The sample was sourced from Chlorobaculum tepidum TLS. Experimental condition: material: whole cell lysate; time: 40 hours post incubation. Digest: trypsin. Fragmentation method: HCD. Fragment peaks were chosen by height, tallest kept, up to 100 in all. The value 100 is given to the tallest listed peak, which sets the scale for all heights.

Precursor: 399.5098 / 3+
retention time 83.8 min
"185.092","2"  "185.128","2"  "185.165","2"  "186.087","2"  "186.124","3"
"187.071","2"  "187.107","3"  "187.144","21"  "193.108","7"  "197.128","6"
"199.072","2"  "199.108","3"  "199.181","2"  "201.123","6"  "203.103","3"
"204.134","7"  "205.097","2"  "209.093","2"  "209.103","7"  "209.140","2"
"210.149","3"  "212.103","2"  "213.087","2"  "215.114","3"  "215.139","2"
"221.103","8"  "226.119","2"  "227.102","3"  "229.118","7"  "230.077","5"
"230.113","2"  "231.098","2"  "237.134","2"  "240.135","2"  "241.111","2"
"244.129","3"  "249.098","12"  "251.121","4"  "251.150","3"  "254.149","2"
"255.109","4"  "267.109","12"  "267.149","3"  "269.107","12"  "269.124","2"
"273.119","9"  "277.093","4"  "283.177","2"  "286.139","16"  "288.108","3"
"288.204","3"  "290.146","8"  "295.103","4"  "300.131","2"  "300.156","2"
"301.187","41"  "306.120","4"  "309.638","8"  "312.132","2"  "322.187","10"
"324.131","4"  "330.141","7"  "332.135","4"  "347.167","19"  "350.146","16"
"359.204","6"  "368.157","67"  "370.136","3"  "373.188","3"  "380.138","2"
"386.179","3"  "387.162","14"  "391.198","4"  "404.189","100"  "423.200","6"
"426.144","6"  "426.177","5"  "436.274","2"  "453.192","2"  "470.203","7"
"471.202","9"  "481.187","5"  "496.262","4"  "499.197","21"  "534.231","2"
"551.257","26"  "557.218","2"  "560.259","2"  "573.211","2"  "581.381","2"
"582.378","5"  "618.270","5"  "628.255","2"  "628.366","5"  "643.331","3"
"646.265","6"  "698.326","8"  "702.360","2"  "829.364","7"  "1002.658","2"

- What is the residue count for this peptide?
  Length: 10 residues.

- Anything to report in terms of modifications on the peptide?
  None.

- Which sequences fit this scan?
  TEHMFFGGDR (near certain)

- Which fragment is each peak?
  y2 at 290.146, y3 at 347.167, y4 at 404.189, y5 at 551.257, y6 at 698.326, y7 at 829.364, b2 at 231.098, b3 at 368.157, b4 at 499.197, b5 at 646.265, y2-NH3 at 273.119, y3-NH3 at 330.141, y4-H2O at 386.179, y4-NH3 at 387.162, y5-NH3 at 534.231, b2-H2O at 213.087, b3-H2O at 350.146, b4-H2O at 481.187, b5-H2O at 628.255, a2 at 203.103, a4 at 471.202, a5 at 618.270, int(FG) at 205.097, int(GGD) at 230.077, int(HM-CO) at 241.111, int(EH-H2O) at 249.098, int(EH) at 267.109, int(HM) at 269.107